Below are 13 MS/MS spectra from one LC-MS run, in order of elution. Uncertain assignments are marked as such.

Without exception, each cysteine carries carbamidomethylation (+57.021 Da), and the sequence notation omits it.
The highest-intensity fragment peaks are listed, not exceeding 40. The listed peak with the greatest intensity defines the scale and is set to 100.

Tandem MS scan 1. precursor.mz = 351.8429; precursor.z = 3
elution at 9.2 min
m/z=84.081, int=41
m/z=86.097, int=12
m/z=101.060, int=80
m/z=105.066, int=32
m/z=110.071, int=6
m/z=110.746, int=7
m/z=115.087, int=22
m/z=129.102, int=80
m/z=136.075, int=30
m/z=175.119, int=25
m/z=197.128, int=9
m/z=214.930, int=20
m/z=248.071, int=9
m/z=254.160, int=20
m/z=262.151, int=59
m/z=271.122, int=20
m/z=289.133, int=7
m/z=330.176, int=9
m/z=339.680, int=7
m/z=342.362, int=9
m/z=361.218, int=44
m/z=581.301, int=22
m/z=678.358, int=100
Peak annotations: y1 at 175.12; y2 at 262.15; y3 at 361.22; y5 at 581.30; y6 at 678.36; y6²⁺ at 339.68; b2 at 248.07; internal CK at 289.13; immonium K-NH3 at 84.08; immonium Y at 136.08
Best candidate: SCKPGYVSR [99%]
Theoretical neutral mass: 1052.5073 Da; Precursor mass error: -0.4 ppm; Bonds covered: 6 of 8; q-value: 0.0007; Species: Homo sapiens; Order not fixed by the main ion series: S1-C2, G5-Y6

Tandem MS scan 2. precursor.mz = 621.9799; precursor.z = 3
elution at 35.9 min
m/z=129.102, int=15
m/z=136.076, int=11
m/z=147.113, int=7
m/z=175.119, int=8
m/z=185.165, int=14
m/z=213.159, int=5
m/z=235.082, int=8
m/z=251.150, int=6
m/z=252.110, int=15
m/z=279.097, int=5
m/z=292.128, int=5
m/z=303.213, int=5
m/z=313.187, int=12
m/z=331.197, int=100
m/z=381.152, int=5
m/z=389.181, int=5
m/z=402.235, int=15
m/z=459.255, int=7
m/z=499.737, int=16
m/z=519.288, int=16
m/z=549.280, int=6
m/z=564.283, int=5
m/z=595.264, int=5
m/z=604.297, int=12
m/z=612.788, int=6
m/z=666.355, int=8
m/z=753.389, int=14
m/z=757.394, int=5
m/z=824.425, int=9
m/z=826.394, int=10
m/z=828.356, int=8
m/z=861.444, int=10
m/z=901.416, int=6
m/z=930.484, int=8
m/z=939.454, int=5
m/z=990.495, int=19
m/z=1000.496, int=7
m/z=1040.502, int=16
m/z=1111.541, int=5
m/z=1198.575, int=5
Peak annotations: y1 at 147.11; y2 at 303.21; y4 at 519.29; y5 at 666.36; y6 at 753.39; y8 at 939.45; y13²⁺ at 826.39; b2 at 213.16; b6 at 824.43; b8 at 1040.50; b9 at 1111.54; b10 at 1198.58; y1-H2O at 129.10; a2 at 185.17; immonium Y at 136.08
Best candidate: LVYREYTDASFTN(deam)RK [98%]
Theoretical neutral mass: 1862.9163 Da; Precursor mass error: +0.9 ppm; Bonds covered: 9 of 14; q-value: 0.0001; Species: Homo sapiens; Order not fixed by the main ion series: L1-V2, Y3-Y6, T12-N13

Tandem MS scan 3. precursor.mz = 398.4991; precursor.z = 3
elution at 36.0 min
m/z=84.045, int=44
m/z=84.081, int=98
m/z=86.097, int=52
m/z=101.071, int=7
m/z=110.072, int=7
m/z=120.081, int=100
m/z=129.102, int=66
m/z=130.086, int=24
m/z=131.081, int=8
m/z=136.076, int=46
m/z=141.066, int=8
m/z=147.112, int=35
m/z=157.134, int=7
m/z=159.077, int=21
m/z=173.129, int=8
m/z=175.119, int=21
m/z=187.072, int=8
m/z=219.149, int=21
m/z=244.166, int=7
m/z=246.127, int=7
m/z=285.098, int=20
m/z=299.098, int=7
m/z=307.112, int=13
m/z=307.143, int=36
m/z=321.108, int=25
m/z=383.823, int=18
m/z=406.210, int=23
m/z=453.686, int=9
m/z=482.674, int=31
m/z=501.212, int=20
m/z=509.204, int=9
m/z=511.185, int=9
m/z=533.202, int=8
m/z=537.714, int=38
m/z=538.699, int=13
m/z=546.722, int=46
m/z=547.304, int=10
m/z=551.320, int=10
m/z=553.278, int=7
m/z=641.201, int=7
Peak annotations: y1 at 147.11; y2 at 307.14; y3 at 406.21; y4 at 553.28; y7²⁺ at 453.69; y9²⁺ at 546.72; b2 at 159.08; b6 at 641.20; y1-H2O at 129.10; y1-NH3 at 130.09; y8-H2O²⁺ at 509.20; y9-H2O²⁺ at 537.71; b2-H2O at 141.07; a2 at 131.08; immonium E-H2O at 84.05; immonium K-NH3 at 84.08; immonium F at 120.08
Best candidate: TGESVEFVCK, carrying a calcium ion in place of two protons (+37.947 Da) at an undetermined site [90%]
Species: Homo sapiens

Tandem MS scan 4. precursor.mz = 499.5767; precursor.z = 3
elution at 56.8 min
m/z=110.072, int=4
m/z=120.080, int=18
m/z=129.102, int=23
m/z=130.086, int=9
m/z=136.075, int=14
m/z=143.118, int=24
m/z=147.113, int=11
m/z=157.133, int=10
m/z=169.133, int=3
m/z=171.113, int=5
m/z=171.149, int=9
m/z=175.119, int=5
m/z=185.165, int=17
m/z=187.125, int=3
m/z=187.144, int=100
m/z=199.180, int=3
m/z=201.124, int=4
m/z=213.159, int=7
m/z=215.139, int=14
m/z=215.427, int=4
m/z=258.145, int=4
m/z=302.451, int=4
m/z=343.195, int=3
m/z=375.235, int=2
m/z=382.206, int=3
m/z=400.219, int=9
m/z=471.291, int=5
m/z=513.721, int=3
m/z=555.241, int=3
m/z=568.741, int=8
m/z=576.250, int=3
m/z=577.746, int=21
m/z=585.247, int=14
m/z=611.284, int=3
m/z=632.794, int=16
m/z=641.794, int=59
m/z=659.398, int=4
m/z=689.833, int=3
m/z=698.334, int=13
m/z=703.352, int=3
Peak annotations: y1 at 147.11; y6 at 703.35; y10²⁺ at 585.25; y11²⁺ at 641.79; y12²⁺ at 698.33; b2 at 215.14; y1-H2O at 129.10; y1-NH3 at 130.09; y2-H2O at 258.15; y10-H2O²⁺ at 576.25; y11-H2O²⁺ at 632.79; y12-NH3²⁺ at 689.83; a2 at 187.14; internal GI-CO at 143.12; internal GI at 171.11; internal LV-CO at 185.17; internal LV at 213.16
Best candidate: TLLVEAEGIEQEK and a calcium ion in place of two protons (+37.947 Da), position not fixed by the fragments [40%]

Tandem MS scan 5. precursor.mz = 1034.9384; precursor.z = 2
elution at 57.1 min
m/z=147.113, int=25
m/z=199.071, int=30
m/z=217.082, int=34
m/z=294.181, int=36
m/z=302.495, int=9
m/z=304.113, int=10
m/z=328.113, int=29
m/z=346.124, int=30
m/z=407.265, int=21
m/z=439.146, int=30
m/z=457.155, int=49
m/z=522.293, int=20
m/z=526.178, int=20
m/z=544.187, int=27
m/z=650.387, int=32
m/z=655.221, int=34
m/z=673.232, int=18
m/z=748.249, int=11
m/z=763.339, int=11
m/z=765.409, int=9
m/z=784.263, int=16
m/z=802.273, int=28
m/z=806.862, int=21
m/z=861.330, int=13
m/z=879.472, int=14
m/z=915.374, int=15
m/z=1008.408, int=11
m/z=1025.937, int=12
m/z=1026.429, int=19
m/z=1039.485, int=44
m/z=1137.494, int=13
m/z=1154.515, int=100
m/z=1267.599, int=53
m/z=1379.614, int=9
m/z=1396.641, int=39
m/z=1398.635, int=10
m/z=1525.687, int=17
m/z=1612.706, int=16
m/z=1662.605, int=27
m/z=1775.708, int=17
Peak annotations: y8 at 1026.43; y9 at 1154.52; y11 at 1398.64; b3 at 346.12; y8-H2O at 1008.41; b3-H2O at 328.11; b10-NH3 at 1137.49
Best candidate: CGQHGEPFKLYCQDDGR picked at isotope +2 [20%] / CGQ(deam)HGEPFKLYCQDDGR picked at isotope +1 [10%]

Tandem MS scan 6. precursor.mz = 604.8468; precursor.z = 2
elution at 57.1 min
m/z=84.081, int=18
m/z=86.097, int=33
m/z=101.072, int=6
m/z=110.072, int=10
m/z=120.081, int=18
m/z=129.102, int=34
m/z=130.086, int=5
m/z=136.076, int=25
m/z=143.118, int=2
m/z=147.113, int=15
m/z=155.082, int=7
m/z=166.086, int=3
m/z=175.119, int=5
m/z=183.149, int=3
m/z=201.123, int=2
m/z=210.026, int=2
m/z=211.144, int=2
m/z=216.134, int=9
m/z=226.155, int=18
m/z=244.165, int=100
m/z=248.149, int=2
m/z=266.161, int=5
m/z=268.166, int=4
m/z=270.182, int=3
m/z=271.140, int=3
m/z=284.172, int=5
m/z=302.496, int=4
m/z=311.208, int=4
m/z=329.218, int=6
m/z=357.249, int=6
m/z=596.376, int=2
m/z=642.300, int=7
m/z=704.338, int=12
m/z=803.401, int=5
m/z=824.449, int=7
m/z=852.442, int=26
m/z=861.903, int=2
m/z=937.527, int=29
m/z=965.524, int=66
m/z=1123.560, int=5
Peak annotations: y1 at 147.11; y2 at 244.17; y3 at 357.25; b5 at 642.30; b7 at 852.44; b8 at 965.52; y1-H2O at 129.10; y1-NH3 at 130.09; y2-H2O at 226.16; a7 at 824.45; a8 at 937.53; internal PL-CO at 183.15; internal PL at 211.14; immonium K-NH3 at 84.08; immonium L/I at 86.10
Best candidate: Q(-nh3)RLCTPLLPK [35%]

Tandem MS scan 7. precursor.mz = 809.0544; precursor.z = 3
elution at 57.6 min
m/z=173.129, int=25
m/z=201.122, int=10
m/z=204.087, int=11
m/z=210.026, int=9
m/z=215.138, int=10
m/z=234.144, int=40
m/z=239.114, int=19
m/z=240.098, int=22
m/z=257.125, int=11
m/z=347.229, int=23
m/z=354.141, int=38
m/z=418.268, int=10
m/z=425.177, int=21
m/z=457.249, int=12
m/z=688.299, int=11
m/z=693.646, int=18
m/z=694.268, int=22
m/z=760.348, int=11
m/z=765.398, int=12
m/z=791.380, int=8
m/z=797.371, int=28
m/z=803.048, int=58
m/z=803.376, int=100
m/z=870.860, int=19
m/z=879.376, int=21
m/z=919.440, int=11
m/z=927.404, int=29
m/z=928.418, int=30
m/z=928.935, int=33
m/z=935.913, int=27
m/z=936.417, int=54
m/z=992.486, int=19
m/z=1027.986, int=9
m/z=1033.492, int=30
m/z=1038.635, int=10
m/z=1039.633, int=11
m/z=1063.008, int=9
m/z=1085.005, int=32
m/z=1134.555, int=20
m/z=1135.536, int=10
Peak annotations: y2 at 234.14; y3 at 347.23; y4 at 418.27; y10 at 1038.64; y19²⁺ at 992.49; y20²⁺ at 1027.99; y21²⁺ at 1085.01; b2 at 257.13; y4-NH3²⁺ at 201.12; y18-H2O²⁺ at 919.44; b2-H2O at 239.11; b2-NH3 at 240.10; b3-NH3 at 354.14; b4-NH3 at 425.18; p-H2O³⁺ at 803.05; p-NH3³⁺ at 803.38; y10 isotope at 1039.63
Best candidate: QQNAQGGFSSTQDTVVALHALSK, carrying a potassium ion in place of a proton (+37.956 Da) at an undetermined site [40%]

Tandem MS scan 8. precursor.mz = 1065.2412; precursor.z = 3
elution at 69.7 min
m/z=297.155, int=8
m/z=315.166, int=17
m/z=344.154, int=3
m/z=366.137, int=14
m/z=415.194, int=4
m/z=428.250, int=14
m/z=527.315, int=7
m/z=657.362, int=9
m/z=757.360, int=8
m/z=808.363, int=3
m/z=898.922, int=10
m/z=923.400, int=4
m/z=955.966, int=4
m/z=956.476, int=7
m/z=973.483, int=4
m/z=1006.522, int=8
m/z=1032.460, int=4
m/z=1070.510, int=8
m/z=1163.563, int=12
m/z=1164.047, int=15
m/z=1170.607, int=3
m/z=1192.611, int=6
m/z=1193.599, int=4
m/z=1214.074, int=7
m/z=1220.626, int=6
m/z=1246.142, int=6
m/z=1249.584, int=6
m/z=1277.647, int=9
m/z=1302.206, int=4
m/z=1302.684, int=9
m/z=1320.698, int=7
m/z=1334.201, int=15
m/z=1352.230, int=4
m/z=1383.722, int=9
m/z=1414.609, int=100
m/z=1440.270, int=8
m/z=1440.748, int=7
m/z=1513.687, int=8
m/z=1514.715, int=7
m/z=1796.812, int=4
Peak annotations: y6 at 657.36; y10 at 1192.61; y11 at 1320.70; y16²⁺ at 956.48; y21²⁺ at 1220.63; y22²⁺ at 1277.65; y23²⁺ at 1334.20; y24²⁺ at 1383.72; y25²⁺ at 1440.27; b3 at 315.17; b4 at 428.25; b5 at 527.32; y11-H2O at 1302.68; b3-H2O at 297.16; internal NTQ at 344.15
Best candidate: NTVLVLNTQSLVFVQ(deam)TDKPM(ox)YKPGQTVR [75%] / NTVLVLNTQ(deam)SLVFVQTDKPM(ox)YKPGQTVR [5%]

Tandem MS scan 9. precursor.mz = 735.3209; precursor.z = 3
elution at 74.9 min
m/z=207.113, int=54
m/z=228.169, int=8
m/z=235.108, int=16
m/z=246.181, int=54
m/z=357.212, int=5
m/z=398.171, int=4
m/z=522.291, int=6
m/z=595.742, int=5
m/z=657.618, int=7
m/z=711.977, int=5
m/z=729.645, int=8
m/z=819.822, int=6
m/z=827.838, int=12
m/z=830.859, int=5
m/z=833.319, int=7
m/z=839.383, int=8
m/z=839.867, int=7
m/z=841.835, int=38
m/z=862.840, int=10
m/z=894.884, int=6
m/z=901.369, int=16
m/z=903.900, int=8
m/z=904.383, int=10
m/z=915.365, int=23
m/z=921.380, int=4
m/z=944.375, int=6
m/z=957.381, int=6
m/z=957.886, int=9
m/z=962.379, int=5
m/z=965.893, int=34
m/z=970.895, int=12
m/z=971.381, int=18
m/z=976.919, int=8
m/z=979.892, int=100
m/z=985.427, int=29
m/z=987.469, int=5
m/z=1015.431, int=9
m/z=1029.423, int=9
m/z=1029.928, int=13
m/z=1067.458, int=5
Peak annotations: no ion series assigned
Best candidate: not identified

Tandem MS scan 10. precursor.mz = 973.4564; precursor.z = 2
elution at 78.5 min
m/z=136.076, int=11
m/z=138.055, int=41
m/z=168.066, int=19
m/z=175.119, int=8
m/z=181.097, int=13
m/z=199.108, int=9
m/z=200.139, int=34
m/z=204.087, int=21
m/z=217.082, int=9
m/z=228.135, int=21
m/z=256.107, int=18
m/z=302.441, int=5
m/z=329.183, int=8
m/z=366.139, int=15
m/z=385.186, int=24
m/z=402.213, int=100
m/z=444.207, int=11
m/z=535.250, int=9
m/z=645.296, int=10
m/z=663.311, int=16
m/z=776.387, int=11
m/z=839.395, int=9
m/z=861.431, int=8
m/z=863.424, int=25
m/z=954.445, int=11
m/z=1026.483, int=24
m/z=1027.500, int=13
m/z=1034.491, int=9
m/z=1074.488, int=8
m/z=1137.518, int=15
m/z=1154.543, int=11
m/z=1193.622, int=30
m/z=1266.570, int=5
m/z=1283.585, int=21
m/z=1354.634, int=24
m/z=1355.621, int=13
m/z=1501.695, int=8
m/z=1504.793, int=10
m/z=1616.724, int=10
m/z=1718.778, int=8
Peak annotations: y1 at 175.12; y9 at 1026.48; y10 at 1154.54; y13 at 1501.70; b4 at 444.21; y10-NH3 at 1137.52; y12-H2O at 1354.63; y12-NH3 at 1355.62
Best candidate: QDSLESMKFGDSNTVMR picked at isotope +1 [50%]

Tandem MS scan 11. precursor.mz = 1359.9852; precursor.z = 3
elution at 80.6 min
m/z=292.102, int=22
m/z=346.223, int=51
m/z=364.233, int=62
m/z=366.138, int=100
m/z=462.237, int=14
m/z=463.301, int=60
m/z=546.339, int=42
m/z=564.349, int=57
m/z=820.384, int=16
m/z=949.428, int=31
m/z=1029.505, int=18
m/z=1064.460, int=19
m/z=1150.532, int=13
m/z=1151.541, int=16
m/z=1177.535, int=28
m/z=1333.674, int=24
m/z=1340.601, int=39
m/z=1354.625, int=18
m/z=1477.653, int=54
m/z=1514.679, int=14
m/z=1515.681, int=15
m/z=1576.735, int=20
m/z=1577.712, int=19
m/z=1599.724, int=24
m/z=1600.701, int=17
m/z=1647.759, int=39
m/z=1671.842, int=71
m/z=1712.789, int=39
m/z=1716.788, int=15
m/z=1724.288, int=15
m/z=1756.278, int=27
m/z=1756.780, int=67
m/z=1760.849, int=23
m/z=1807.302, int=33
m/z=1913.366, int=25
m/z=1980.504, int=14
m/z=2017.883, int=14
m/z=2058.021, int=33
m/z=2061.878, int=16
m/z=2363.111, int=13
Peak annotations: y20²⁺ at 1150.53
Best candidate: QMVFMQKQVLSQRSSEFCGLGAEFSQNLNFVPSQR [35%]

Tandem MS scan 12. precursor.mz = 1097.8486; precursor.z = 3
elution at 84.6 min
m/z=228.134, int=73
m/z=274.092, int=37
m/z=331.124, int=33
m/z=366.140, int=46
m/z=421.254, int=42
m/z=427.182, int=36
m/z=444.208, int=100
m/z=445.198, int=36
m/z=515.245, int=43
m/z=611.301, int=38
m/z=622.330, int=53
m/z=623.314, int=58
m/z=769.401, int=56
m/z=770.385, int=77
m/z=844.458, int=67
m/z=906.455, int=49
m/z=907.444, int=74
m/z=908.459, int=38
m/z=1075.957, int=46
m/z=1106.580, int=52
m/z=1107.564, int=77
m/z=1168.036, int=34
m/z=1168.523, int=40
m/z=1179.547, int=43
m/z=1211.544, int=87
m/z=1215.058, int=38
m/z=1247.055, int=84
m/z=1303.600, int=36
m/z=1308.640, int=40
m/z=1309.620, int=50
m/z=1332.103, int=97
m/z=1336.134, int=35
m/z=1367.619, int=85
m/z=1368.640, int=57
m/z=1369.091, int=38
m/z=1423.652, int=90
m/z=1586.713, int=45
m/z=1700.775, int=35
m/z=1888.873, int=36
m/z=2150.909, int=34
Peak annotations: y3 at 421.25; y5 at 623.31; y6 at 770.39; y7 at 907.44; y9 at 1107.56; y11 at 1309.62; y12 at 1423.65; y13 at 1586.71; y14 at 1700.78; y16 at 1888.87; y18 at 2150.91; y18²⁺ at 1075.96; y20²⁺ at 1168.04; y21²⁺ at 1211.54; y22²⁺ at 1247.06; y23²⁺ at 1303.60; y24²⁺ at 1332.10; y25²⁺ at 1367.62; b2 at 228.13; b4 at 444.21; y22-CH4SO²⁺ at 1215.06; b4-NH3 at 427.18; b6-NH3 at 611.30; internal NTD at 331.12
Best candidate: LNTDIAGLASAIDM(ox)STNYNSDSLHFSN(deam)VFR picked at isotope +1 [85%]
Theoretical neutral mass: 3289.5197 Da; Bonds covered: 19 of 29; Species: Homo sapiens; Order not fixed by the main ion series: L1-N2, T3-D4, A11-I12, D13-M14, S15-T16, S20-D21, S22-L23, S26-N27, V28-R30

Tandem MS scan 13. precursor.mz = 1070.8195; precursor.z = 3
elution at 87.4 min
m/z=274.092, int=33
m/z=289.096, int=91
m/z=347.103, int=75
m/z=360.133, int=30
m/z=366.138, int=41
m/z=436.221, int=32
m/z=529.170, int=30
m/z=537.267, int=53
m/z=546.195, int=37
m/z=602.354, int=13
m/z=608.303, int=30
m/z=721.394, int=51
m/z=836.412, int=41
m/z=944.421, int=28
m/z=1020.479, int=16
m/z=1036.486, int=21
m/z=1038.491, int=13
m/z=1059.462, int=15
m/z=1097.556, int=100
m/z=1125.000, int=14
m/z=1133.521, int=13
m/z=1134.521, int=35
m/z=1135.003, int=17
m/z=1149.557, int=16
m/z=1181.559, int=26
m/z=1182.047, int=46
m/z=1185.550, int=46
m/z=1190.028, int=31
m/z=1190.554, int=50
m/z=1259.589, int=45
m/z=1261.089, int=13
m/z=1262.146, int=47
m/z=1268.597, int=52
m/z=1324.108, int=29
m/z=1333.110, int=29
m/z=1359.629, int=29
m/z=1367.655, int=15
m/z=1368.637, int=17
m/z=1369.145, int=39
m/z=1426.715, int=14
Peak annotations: y4 at 436.22; y5 at 537.27; y6 at 608.30; y7 at 721.39; y8 at 836.41; y19²⁺ at 1190.55; y21²⁺ at 1268.60; y22²⁺ at 1333.11; y23²⁺ at 1368.64; b3 at 347.10; b5 at 546.20; b9 at 944.42; y9-H2O at 1036.49; y18-H2O²⁺ at 1125.00; y19-H2O²⁺ at 1181.56; y19-NH3²⁺ at 1182.05; y21-H2O²⁺ at 1259.59; y22-H2O²⁺ at 1324.11; y23-H2O²⁺ at 1359.63; b5-NH3 at 529.17; internal CQ at 289.10; internal CQA at 360.13; y23²⁺ isotope at 1369.15
Best candidate: GECQAEGVLFFQGDREWFW(diox)DLATGTMK [20%] / GECQAEGVLFFQGDREW(diox)FWDLATGTMK [15%]

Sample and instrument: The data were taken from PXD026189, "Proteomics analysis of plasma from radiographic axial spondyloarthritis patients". Sample organism: Homo sapiens. Plasma proteomics of biologic-naive axial spondyloarthritis patients before and during treatment with the TNF inhibitor adalimumab, sampled at baseline, day 3-5, week 2 and week 14. Patients were classified as responders or non-responders by ASAS20 at week 14 to find markers of treatment effect and response. Experimental condition: material: depleted plasma; time: baseline; treatment: none (pre-treatment); clinical group: axial spondyloarthritis, responder. The digestion used trypsin. Spectra were acquired on Q Exactive HF.